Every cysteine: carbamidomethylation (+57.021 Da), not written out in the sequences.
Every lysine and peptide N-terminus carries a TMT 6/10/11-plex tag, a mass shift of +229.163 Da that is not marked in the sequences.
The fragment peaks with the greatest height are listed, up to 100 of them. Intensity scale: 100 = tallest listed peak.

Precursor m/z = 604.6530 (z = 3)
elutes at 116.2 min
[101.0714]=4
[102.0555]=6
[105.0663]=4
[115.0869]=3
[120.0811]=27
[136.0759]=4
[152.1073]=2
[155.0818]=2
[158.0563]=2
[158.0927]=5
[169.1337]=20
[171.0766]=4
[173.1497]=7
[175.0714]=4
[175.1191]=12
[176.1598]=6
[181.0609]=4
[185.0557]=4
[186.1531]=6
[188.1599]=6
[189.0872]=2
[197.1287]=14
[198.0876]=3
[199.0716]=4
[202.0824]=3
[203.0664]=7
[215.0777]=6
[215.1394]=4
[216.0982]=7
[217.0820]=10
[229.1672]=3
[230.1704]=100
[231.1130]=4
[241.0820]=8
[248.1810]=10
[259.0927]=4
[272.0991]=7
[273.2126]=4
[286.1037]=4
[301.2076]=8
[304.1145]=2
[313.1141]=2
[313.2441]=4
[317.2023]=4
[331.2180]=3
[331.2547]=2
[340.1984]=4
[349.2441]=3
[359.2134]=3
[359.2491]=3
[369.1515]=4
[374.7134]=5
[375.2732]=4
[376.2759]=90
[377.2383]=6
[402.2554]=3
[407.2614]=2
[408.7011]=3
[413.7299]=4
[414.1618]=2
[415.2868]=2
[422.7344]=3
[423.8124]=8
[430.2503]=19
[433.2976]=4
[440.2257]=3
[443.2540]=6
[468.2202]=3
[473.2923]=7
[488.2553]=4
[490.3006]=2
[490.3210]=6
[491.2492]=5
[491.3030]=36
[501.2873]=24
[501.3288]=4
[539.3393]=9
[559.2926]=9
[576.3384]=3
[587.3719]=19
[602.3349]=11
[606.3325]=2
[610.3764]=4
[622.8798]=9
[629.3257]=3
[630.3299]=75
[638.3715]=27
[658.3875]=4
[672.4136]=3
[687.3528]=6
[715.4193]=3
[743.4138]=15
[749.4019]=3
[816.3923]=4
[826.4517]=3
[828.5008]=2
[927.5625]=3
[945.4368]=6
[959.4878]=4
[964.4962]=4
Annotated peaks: 101.0714 immonium Q, 102.0555 immonium E, 120.0811 immonium F, 175.0714 int. DS-CO, 185.0557 int. DS-H2O, 189.0872 int. TD-CO, 197.1287 int. LT-H2O, 198.0876 int. SQ-H2O, 199.0716 int. TD-H2O, 203.0664 int. DS, 215.1394 int. LT, 216.0982 int. SQ, 217.0820 int. TD, 230.1704 intact tag, 273.2126 a1, 286.1037 int. TDS-H2O, 301.2076 b1, 304.1145 int. TDS, 359.2491 y1-NH3, 374.7134 y4-H2O++, 376.2759 y1, 402.2554 a2, 430.2503 b2, 473.2923 a3, 491.3030 y2, 501.2873 b3, 602.3349 a4, 630.3299 b4, 638.3715 y3, 715.4193 a5, 743.4138 b5, 749.4019 y4-NH3, 826.4517 b6-H2O, 959.4878 b7
Peptide: AEAELTDSQFDK, 99%
Formula: C73[13C]8H128N16[15N]2O28; Backbone bonds with an ion: 9 of 11; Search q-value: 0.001

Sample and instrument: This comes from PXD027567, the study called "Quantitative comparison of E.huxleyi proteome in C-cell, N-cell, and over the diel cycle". The sample material stems from Emiliania huxleyi. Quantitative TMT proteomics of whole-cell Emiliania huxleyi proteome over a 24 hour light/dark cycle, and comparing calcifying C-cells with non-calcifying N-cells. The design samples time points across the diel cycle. The proteins underwent trypsin digestion. The mass spectrometer used was Q Exactive HF, with HCD as the fragmentation method.